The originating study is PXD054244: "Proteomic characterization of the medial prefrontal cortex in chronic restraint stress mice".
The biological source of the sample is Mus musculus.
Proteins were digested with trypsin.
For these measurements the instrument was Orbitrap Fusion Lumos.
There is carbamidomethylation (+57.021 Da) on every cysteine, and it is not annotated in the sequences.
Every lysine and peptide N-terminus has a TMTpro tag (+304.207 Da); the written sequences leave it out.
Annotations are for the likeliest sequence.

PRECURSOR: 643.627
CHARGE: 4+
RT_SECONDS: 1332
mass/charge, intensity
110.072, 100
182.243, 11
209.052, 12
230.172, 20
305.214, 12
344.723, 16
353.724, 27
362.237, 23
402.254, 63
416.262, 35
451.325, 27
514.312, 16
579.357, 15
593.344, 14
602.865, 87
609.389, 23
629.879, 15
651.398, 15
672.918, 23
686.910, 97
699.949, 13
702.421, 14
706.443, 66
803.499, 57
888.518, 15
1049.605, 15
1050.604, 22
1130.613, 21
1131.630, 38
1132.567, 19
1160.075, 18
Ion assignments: 110.072: immonium H; 305.214: tag ion; 344.723: y(4)-H2O^2+; 353.724: y(4)^2+; 362.237: b(1); 402.254: y(5)^2+; 451.325: y(1); 602.865: b(6)^2+; 609.389: y(3); 651.398: b(7)^2+; 686.910: b(8)^2+; 706.443: y(4); 803.499: y(5)
Potential peptides:
1. GPPTKDPAHASTPPGTK (0.99)
Chemical formula: C96[13C]21H190N24[15N]6O33 | Theoretical neutral mass: 2570.4638 Da | Measured neutral mass: 2570.479 Da